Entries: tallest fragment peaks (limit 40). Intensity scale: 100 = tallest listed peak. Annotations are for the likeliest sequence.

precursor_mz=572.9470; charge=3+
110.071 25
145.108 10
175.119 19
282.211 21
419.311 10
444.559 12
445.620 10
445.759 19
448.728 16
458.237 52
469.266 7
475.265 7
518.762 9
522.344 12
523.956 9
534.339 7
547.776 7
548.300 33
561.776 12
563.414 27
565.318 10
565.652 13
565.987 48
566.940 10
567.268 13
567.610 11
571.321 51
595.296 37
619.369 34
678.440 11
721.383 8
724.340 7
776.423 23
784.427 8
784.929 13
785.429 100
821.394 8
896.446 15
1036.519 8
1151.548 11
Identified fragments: 175.119 (y1), 458.237 (y4), 595.296 (y5), 724.340 (y6), 821.394 (y7), 896.446 (b7), 448.728 (b7++), 561.776 (b9++), 567.268 (precursor-NH3+++), 110.071 (Imm-H), 145.108 (tag ion)
Top candidate: [iTRAQ4plex]-RHEQSGGPEHGPER
Confidence: 90%
Precursor error: -1.1 ppm
Matched intensity: 28%
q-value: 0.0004
Observed mass: 1715.819 Da
Stretches of unproven order: R1-G7, G11-E13

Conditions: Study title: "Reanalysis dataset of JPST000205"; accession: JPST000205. The sample was prepared from Homo sapiens. The sample: strain: HCT116; material: cells; health: colorectal cancer; itraq mix: metastatic clone (116, 117) vs non-metastatic parent clone (114, 115). Protease: trypsin. Instrument of acquisition: LTQ Orbitrap Velos.